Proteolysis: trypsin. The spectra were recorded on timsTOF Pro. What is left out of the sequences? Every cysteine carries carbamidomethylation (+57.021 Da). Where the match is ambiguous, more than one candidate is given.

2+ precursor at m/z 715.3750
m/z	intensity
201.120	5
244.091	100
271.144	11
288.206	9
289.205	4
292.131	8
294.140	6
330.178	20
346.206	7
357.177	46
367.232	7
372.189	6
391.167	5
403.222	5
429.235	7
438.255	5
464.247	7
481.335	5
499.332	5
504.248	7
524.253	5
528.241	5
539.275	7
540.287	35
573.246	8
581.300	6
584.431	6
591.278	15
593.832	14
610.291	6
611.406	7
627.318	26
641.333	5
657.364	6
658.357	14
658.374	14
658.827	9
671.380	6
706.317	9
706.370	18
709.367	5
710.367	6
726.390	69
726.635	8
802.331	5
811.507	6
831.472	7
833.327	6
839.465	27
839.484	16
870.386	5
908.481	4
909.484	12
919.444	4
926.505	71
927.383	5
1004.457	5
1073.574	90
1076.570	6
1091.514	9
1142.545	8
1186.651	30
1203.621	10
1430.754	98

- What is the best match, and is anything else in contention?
  DQLFSIVSHDLR
Confidence: secure

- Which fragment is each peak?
  y2+ +LR (288.21); y3+ +D (403.22); y4+ +H (540.29); y5+ +S (627.32); y6+ +V (726.39); y7+ +I (839.47); y8+ +S (926.51); y9+ +F (1073.57); y10+ +L (1186.65); y10++ (593.83); b2+ +DQ (244.09); b3+ +L (357.18); b4+ +F (504.25); b5+ +S (591.28); b10+ (1142.55); y5-NH3+ (610.29); y6-NH3+ (709.37); y8-H2O+ (908.48); y8-NH3+ (909.48); prec-H2O++ (706.37)

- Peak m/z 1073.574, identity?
  Assignment for m/z 1073.574: y9+, i.e. the last 9 residues (FSIVSHDLR), charge 1+.